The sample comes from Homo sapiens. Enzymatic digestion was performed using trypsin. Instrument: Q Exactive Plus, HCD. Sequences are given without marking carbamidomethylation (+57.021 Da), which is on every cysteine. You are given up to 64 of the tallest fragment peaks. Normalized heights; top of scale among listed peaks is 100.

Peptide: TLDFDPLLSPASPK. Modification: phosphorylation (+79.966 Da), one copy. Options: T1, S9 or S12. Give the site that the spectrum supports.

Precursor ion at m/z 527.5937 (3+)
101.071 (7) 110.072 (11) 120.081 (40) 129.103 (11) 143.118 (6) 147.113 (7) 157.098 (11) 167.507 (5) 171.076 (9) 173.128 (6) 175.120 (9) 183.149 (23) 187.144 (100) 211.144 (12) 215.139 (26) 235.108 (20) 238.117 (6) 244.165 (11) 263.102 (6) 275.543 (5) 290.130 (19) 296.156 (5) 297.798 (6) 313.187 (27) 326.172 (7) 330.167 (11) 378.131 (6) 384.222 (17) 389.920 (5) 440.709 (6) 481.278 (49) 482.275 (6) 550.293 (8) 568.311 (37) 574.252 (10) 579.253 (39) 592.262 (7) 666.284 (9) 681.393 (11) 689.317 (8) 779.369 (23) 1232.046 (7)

S12 accounts for y_5++ at 290.130 and y_5 at 579.253, which S9 cannot do. Take b_2 at 215.139, y_5 at 579.253 and y_7 at 779.369: this evidence fits S12 and not T1. TLDFDPLLSPAS(ph)PK, with S12 as the site.

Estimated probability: 0.99
Labelled peaks: 187.14 -> a_2; 481.28 -> y_5-H3PO4; 120.08 -> immonium F; 579.25 -> y_5; 568.31 -> y_6-H3PO4; 313.19 -> y_3-H3PO4; 215.14 -> b_2; 183.15 -> internal PL-CO; 779.37 -> y_7; 235.11 -> internal DF-CO; 290.13 -> y_5++; 384.22 -> y_4-H3PO4; 211.14 -> internal PL; 157.10 -> y_3-H3PO4++; 244.17 -> y_2; 681.39 -> y_7-H3PO4; 129.10 -> y_1-H2O; 330.17 -> b_3; 574.25 -> b_5-H2O; 666.28 -> y_6; 689.32 -> b_6; 147.11 -> y_1; 592.26 -> b_5; 326.17 -> internal DPL; 378.13 -> internal DFD; 263.10 -> internal DF